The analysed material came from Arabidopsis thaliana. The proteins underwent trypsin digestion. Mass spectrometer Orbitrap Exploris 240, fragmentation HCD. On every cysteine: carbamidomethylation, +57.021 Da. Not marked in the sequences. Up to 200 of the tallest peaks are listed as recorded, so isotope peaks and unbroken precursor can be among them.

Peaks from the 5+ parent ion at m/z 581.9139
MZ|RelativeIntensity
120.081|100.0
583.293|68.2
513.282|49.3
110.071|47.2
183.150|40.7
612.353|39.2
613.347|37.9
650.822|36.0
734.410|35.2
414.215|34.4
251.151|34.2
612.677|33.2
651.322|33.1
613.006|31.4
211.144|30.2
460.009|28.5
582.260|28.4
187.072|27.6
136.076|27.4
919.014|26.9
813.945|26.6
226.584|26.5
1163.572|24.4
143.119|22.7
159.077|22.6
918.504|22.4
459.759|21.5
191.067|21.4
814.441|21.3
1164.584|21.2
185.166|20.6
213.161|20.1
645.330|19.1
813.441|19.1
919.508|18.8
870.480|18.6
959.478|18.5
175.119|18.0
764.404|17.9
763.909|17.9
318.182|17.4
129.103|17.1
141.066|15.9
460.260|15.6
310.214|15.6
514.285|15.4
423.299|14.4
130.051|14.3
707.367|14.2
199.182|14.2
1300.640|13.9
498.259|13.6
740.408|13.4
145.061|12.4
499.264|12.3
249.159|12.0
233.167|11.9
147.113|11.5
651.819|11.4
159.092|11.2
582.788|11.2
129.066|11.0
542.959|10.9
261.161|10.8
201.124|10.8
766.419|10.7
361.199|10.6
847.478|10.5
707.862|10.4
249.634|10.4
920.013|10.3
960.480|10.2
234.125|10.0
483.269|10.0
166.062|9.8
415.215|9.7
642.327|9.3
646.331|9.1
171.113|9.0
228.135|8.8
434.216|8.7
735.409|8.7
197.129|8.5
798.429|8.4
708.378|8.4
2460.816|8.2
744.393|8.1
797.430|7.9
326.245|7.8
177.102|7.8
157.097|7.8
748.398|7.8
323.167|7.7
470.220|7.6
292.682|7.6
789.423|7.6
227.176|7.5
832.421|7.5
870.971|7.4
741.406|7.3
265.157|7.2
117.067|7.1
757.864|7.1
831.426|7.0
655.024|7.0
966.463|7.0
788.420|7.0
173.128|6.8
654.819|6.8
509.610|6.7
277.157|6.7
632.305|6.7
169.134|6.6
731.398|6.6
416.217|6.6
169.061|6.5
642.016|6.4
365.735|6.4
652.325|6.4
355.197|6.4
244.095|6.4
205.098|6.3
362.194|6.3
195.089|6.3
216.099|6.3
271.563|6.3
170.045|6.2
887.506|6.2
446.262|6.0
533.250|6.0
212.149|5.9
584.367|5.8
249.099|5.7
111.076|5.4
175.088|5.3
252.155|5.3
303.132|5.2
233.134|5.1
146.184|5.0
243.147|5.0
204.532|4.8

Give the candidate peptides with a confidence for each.
IHYVVQGEGSPLVLIHGFGASVFHWR
How sure: very strong, 99%

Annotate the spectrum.
110.071 = H immonium, 111.076 = H immonium isotope, 117.067 = internal-GS-CO, 120.081 = F immonium, 129.066 = internal-GA, 136.076 = Y immonium, 141.066 = internal-AS-H2O, 145.061 = internal-GS, 159.077 = internal-AS, 159.092 = W immonium, 169.061 = internal-GE-H2O, 175.119 = y1, 177.102 = internal-GF-CO, 183.150 = internal-PL-CO, 185.166 = internal-LV-CO, 187.072 = internal-GE, 195.089 = internal-HG, 199.182 = internal-LI-CO, 205.098 = internal-GF, 211.144 = internal-PL, 212.149 = internal-PL isotope, 213.161 = internal-LV, 216.099 = internal-GAS, 227.176 = internal-LI, 228.135 = internal-VQ, 244.095 = internal-GEG, 249.634 = y3^2+, 251.151 = b2, 252.155 = b2 isotope, 310.214 = internal-PLV, 323.167 = y4^2+, 326.245 = internal-LVL, 355.197 = internal-GSPL, 361.199 = y2, 362.194 = b6-NH3^2+, 414.215 = b3, 415.215 = b3 isotope, 423.299 = internal-PLVL, 434.216 = y11^3+, 498.259 = y3, 499.264 = internal-HYVV, 509.610 = y13^3+, 513.282 = b4, 514.285 = b4 isotope, 612.353 = b5, 612.677 = y16^3+, 613.006 = y16^3+ isotope, 613.347 = y16^3+ 2nd isotope, 645.330 = y4, 646.331 = y4 isotope, 650.822 = y11^2+, 651.322 = y11^2+ isotope, 651.819 = y11^2+ 2nd isotope, 652.325 = y11^2+ 3rd isotope, 707.367 = y12^2+, 707.862 = y12^2+ isotope, 740.408 = b6, 741.406 = b6 isotope, 744.393 = y5, 763.909 = y13^2+, 764.404 = y13^2+ isotope, 797.430 = b7, 798.429 = y22^3+, 813.441 = y14^2+, 813.945 = y14^2+ isotope, 814.441 = y14^2+ 2nd isotope, 831.426 = y6, 918.504 = y16^2+, 919.014 = y16^2+ isotope, 919.508 = y16^2+ 2nd isotope, 920.013 = y16^2+ 3rd isotope, 959.478 = y8, 960.480 = y8 isotope, 966.463 = b9-NH3, 1163.572 = y10, 1164.584 = y10 isotope, 1300.640 = y11

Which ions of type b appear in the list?
b2, b3, b4, b5, b6 and b7.

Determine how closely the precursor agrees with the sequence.
The error is +4.9 ppm relative to the theoretical m/z of 581.9110.

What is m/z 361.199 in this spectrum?
m/z 361.199 is assigned as y2, that is, the last 2 residues (WR), charge 1+.

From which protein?
Alpha/beta-Hydrolases superfamily protein (C7A10.830, O23227), residues 91 to 116; it is shared, with other genes numbering 3.